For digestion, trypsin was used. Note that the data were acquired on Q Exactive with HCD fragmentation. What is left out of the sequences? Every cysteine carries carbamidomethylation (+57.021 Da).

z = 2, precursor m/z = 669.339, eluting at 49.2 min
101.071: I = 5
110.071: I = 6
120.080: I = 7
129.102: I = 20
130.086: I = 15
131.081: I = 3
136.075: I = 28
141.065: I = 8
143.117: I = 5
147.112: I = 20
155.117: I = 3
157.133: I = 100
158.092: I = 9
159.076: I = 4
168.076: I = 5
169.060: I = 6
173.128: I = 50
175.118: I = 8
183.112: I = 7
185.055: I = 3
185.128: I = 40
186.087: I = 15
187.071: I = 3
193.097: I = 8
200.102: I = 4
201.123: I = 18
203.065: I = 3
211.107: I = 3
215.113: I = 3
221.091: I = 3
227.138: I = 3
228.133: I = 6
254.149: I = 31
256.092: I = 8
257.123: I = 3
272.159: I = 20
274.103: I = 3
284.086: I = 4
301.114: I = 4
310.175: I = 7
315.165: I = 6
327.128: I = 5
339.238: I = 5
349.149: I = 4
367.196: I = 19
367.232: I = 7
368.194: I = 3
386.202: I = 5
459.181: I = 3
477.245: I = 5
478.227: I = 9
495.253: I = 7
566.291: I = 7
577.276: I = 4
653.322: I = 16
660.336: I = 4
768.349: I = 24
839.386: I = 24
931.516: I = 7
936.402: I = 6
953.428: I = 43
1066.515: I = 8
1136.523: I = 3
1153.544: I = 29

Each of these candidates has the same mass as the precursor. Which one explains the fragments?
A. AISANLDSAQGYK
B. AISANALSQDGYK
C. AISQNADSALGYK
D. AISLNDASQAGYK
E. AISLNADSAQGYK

Answer: E

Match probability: 99%
Fragment assignments: 157.133 = a2, 173.128 = internal IS-CO, 953.428 = y9, 185.128 = b2, 254.149 = b3-H2O, 1153.544 = y11, 136.075 = imm Y, 839.386 = y8, 768.349 = y7, 147.112 = y1, 129.102 = y1-H2O, 272.159 = b3, 367.196 = y3, 201.123 = internal IS, 653.322 = y6, 130.086 = y1-NH3, 186.087 = internal NA, 478.227 = y4-NH3, 158.092 = internal NA-CO, 256.092 = internal ADS-H2O, 141.065 = internal SA-H2O, 1066.515 = y10, 193.097 = internal GY-CO, 310.175 = y2, 367.232 = b4-H2O, 183.112 = internal IS-H2O, 566.291 = y5, 495.253 = y4, 936.402 = y9-NH3, 315.165 = internal SLN, 228.133 = internal LN, 101.071 = imm Q, 477.245 = y4-H2O, 386.202 = internal SLNA, 200.102 = internal AQ, 349.149 = internal QGY, 301.114 = internal NAD, 159.076 = internal SA, 577.276 = y11++, 660.336 = prec-H2O++, 203.065 = internal DS, 187.071 = internal AD, 1136.523 = y11-NH3, 257.123 = internal AQG, 221.091 = internal GY, 274.103 = internal ADS, 131.081 = internal SA-CO, 185.055 = internal DS-H2O